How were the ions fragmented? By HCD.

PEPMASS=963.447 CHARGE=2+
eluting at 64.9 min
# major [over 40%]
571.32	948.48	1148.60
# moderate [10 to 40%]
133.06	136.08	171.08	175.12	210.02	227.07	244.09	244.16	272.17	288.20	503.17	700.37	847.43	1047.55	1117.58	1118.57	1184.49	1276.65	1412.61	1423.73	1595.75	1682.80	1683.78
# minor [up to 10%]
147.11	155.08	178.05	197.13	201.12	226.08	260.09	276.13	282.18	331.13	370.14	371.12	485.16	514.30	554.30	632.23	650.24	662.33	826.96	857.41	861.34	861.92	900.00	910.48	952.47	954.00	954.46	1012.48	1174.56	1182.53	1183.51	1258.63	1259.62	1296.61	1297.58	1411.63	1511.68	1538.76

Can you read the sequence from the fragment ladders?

A neutral mass of 1924.879 Da follows from the precursor at m/z 963.447 with charge 2+.

y ladder as read from the C-terminus, with water plus a proton (19.018) as the base:
y1 175.12: +156.10 = R
y2 288.20: +113.08 = L/I
y4 514.30: +226.10 = a gap (could be E + P, in either order)
y5 571.32: +57.02 = G
y6 700.37: +129.05 = E
y7 847.43: +147.06 = F
y8 948.48: +101.05 = T
y9 1047.55: +99.07 = V
y10 1148.60: +101.05 = T
y11 1276.65: +128.05 = Q
y12 1423.73: +147.08 = F
y13 1538.76: +115.03 = D
y15 1682.80: +144.04 = a gap (could be G + S, in either order)
Gap between the last y ion and the whole peptide (MH+): 243.09 = a gap (could be D + Q, or E + N, or G + W, in either order)

Here is the b series, read from the N-terminus and starting from a proton (1.007):
b2 244.09: +243.08 = a gap (could be D + Q, or E + N, or G + W, in either order)
b3 331.13: +87.04 = S
b5 503.17: +172.04 = a gap (could be D + G, in either order)
b6 650.24: +147.07 = F

Joining the ladders at b 331.13 and y 1538.76: 57.00 = G

Reading, N- to C-terminus: [243.08 Da]SGDFQTVTFEG[226.10 Da]LR (unresolved stretches are given as masses). L stands for leucine or isoleucine, which have the same mass.

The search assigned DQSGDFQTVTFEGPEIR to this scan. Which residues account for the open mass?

- DQ: calculated 243.086, observed 243.08
- PE: calculated 226.095, observed 226.10
Its calculated mass is 1924.880 Da, and the precursor gives 1924.879.

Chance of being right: 0.99
Peaks accounted for: y8 (948.48), y10 (1148.60), y5 (571.32), y9 (1047.55), y11 (1276.65), y7 (847.43), b2 (244.09), y12 (1423.73), y6 (700.37), y1 (175.12), y15 (1682.80), y2 (288.20), b2-NH3 (227.07), b5 (503.17), b6 (650.24), y11-NH3 (1259.62), y4 (514.30), y13 (1538.76), b6-H2O (632.23), internal GP (155.08), b4-NH3 (371.12), internal FQ (276.13), internal TV (201.12), b3 (331.13), b2-H2O (226.08), b4-H2O (370.14), internal SGD (260.09), b5-H2O (485.16), b8-H2O (861.34)